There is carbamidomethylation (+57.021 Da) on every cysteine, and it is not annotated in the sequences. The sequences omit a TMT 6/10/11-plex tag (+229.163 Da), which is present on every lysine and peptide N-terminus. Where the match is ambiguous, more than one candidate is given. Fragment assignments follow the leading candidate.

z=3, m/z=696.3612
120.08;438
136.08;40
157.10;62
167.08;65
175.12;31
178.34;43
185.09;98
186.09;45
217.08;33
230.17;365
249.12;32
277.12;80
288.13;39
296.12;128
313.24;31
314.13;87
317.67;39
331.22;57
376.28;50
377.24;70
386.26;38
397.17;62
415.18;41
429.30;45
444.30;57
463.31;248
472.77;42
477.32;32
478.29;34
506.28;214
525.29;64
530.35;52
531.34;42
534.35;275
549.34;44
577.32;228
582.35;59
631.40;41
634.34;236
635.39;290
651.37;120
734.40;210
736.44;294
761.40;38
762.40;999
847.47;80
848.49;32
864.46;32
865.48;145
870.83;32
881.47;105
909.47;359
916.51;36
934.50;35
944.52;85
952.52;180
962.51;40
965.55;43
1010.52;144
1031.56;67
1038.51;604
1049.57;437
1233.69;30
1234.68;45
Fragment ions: 463.31 = y2 +KS | 534.35 = y3 +A | 635.39 = y4 +T | 736.44 = y5 +T | 865.48 = y6 +E | 952.52 = y7 +S | 1049.57 = y8 +P | 525.29 = y8(2+) | 377.24 = b1 +F | 506.28 = b2 +E | 577.32 = b3 +A | 634.34 = b4 +G | 762.40 = b5 +Q | 909.47 = b6 +F | 1038.51 = b7 +E | 847.47 = y6-H2O | 934.50 = y7-H2O | 1031.56 = y8-H2O | 478.29 = a2 | 734.40 = a5 | 881.47 = a6 | 1010.52 = a7 | 157.10 = PS-CO internal | 167.08 = PS-H2O internal | 185.09 = PS internal | 186.09 = GQ internal | 217.08 = SE internal | 249.12 = FE-CO internal | 277.12 = FE internal | 296.12 = EPS-H2O internal | 314.13 = EPS internal | 415.18 = PSET internal | 429.30 = AK internal | 530.35 = TAK internal | 631.40 = TTAK internal | 120.08 = imm(F) | 230.17 = whole tag
First choice: FEAGQFEPSETTAKS
Confidence: firm, 99%
PTMs: only the fixed ones | Chemical formula: C87[13C]8H145N19[15N]2O31 | Precursor mass error: -0.3 ppm | Bonds covered: 13 of 14 | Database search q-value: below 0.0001 | Observed mass: 2086.062 Da

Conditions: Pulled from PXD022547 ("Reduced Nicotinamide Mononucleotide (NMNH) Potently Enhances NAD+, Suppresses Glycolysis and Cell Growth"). The sample under study is from Homo sapiens. Recorded for this sample: material: cultured cells. enzyme=trypsin. Recorded with HCD fragmentation (instrument: Orbitrap Fusion Lumos).